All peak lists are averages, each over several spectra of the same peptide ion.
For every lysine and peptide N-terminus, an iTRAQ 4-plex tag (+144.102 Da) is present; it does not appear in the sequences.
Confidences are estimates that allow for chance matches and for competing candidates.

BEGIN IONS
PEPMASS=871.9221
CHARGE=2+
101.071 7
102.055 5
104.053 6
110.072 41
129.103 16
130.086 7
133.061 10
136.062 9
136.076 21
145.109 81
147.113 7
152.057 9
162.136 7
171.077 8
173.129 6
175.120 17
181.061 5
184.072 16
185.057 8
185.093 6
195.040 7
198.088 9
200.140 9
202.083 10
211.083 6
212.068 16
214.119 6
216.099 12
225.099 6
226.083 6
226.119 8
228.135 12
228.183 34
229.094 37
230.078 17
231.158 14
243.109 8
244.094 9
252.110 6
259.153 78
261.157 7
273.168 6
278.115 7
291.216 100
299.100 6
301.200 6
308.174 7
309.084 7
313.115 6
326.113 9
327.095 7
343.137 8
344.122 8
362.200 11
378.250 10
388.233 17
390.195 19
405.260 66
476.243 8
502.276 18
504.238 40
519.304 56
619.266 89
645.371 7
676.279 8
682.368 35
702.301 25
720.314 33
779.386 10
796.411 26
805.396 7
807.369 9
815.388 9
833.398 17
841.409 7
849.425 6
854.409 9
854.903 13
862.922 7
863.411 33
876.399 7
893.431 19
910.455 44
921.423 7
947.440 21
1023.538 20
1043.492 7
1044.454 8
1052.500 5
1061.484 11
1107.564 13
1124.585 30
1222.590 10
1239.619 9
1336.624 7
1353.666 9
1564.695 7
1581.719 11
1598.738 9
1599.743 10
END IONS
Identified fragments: y1 (291.216); y2 (405.260); y3 (519.304); y4 (682.368); y5 (796.411); y6 (910.455); y7 (1023.538); y8 (1124.585); y9 (1239.619); y10 (1353.666); b1 (259.153); b2 (390.195); b3 (504.238); b4 (619.266); b5 (720.314); b6 (833.398); b7 (947.440); b8 (1061.484); y2-17 (388.233); y3-17 (502.276); y5-17 (779.386); y6-17 (893.431); y8-17 (1107.564); y9-17 (1222.590); y10-17 (1336.624); b5-18 (702.301); b6-18 (815.388); b8-17 (1044.454); a1 (231.158); a2 (362.200); a3 (476.243); a6 (805.396); p-18^2 (862.922); p-17^2 (863.411); int LN-28 (200.140); int ND-28 (202.083); int LN (228.135); int NN (229.094); int ND (230.078); int NY (278.115); imm M (104.053); imm Y (136.076); whole tag (145.109)
Best match: NMNDTLNNYNNK
Est. probability: 99%
Other candidates: -
Modified residues: only the fixed ones; Calculated mass: 1741.8297 Da; Explained intensity: 68%; Backbone bonds with an ion: 11 of 11

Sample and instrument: The sample material stems from Plasmodium falciparum. The data were collected using HCD fragmentation.